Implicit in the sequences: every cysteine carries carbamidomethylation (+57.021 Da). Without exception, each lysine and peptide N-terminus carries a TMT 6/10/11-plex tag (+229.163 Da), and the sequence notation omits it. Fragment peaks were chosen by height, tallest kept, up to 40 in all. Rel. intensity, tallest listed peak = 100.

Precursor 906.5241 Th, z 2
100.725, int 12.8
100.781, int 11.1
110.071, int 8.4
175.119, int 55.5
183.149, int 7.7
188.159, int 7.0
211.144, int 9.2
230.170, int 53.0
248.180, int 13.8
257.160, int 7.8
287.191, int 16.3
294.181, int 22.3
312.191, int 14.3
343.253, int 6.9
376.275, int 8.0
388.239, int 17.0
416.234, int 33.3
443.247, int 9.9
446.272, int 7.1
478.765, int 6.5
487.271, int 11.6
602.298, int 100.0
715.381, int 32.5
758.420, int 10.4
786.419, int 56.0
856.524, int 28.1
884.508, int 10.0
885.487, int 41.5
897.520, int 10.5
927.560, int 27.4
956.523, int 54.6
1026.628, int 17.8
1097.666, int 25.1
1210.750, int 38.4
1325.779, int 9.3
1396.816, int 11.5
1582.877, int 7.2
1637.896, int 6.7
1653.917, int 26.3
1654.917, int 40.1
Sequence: GEADLAVAPLTVTAVR - 99%
Modifications: only the fixed ones | Molecular formula: C77[13C]4H139N20[15N]O25 | Theoretical neutral mass: 1811.0356 Da | Mass error: -1.1 ppm | Cleavages seen: 10 of 15 | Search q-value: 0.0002 | Source protein: Glutamate receptor (PLCH2, I3KNB1) | Location: 220-235 | Precursor neutral mass: 1811.034 Da
Peak labels: b4+ at 602.298, b6+ at 786.419, y1+ at 175.119, b8+ at 956.523, tag ion at 230.170, b7+ at 885.487, y12+ at 1210.750, b2+ at 416.234, b5+ at 715.381, y8+ at 856.524, y9+ at 927.560, y11+ at 1097.666, internal PLT-H2O at 294.181, y10+ at 1026.628, a2+ at 388.239, b1+ at 287.191, internal PLT at 312.191, b3+ at 487.271, y14+ at 1396.816, parent-H2O++ at 897.520, a6+ at 758.420, y13+ at 1325.779, internal PL at 211.144, y2-NH3+ at 257.160, internal PL-CO at 183.149, y4+ at 446.272

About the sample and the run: Origin (species): Oreochromis niloticus niloticus. Sample details: fraction: 10. Protease used: trypsin. Setup: Q Exactive, HCD.